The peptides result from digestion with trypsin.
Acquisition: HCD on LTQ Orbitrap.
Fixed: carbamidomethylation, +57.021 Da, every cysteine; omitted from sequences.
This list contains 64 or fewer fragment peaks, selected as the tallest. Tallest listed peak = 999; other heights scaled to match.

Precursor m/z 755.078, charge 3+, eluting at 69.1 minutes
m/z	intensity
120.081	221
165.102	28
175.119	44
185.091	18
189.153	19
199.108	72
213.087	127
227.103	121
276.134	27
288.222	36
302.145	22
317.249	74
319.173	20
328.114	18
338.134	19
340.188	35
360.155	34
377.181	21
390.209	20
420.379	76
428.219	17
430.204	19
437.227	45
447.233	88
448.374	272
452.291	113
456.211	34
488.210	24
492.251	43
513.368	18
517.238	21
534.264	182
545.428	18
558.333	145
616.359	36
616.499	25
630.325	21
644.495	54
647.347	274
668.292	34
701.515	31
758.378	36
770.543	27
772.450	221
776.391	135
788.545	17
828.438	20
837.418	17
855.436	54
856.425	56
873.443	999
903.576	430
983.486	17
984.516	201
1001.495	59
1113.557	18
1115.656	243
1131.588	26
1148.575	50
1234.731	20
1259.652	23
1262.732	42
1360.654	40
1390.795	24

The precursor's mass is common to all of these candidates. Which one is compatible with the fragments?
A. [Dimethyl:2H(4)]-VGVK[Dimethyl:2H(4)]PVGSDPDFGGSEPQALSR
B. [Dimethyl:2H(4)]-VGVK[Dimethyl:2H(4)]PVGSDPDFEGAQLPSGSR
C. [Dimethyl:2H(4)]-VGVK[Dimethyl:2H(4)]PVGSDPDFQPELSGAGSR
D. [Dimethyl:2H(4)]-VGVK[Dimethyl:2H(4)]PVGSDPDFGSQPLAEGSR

Option C. b and y ions matched: 16 for A, 17 for B, 25 for C and 17 for D.

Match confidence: 0.90
Ion assignments:
mz,ion
175.119,y1
319.173,y3
390.209,y4
447.233,y5
534.264,y6
647.347,y7
776.391,y8
873.443,y9
437.227,y9^2
1001.495,y10
1148.575,y11
1360.654,y13
189.153,b2
288.222,b3
448.374,b4
545.428,b5
644.495,b6
701.515,b7
788.545,b8
903.576,b9
452.291,b9^2
1115.656,b11
558.333,b11^2
1262.732,b12
1390.795,b13
302.145,y3-NH3
430.204,y5-NH3
517.238,y6-NH3
630.325,y7-NH3
758.378,y8-H2O
855.436,y9-H2O
856.425,y9-NH3
428.219,y9-H2O^2
983.486,y10-H2O
492.251,y10-H2O^2
770.543,b8-H2O
420.379,a4
616.499,a6
1234.731,a12
185.091,internal-DP-CO
199.108,internal-PE-CO
213.087,internal-DP
227.103,internal-PE
276.134,internal-FQ
317.249,internal-GVK[Dimethyl:2H(4)]
328.114,internal-DPD
340.188,internal-PEL
360.155,internal-PDF
456.211,internal-PVGSD
120.081,immonium F